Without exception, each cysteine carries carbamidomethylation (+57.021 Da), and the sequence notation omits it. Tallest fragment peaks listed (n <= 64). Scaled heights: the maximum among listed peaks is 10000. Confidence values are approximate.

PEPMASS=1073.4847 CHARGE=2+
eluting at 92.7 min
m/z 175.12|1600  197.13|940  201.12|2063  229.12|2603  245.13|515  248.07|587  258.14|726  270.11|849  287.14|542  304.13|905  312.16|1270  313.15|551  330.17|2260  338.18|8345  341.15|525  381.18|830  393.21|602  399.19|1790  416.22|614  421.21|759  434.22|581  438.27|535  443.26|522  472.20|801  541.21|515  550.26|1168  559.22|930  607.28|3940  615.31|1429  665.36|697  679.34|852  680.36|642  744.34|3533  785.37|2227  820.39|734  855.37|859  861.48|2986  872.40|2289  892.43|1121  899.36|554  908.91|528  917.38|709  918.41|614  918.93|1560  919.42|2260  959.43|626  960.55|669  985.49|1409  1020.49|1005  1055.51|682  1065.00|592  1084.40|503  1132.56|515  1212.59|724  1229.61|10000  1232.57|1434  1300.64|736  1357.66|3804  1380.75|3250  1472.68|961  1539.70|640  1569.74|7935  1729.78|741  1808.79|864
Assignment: N[+0.9840]LTSCPDGAPFIQHGPDYR
Reliability: confident
Modifications: deamidation on N1 | Precursor mass error: -1.7 ppm | Bond coverage: 16 of 18 | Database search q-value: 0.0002 | Protein: Sodium/potassium-transporting ATPase subunit beta-3 (Atp1b3, P97370) | Residues: 124-142 | Measured neutral mass: 2144.955 Da
Fragment assignments: 1229.61 [y10], 338.18 [y2], 1569.74 [y14], 607.28 [y5], 1357.66 [y12], 744.34 [y6], 229.12 [b2], 872.40 [y7], 330.17 [b3], 785.37 [y14²⁺], 201.12 [a2], 399.19 [b4-H2O], 175.12 [y1], 615.31 [y10²⁺], 985.49 [y8], 312.16 [b3-H2O], 550.26 [y4], 1472.68 [y13], 559.22 [b5-H2O], 1808.79 [b17], 855.37 [y7-NH3], 679.34 [y12²⁺], 270.11 [int. PDG], 1729.78 [y15], 1300.64 [y11], 1539.70 [b14], 959.43 [y17²⁺], 248.07 [int. SC], 899.36 [b9-H2O], 908.91 [y16²⁺], 341.15 [int. PDGA], 245.13 [int. PF], 1132.56 [y9]

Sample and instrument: The specimen is from Mus musculus. Sample details: genotype: wild type. Digest: trypsin. These are HCD spectra acquired on Q Exactive Plus.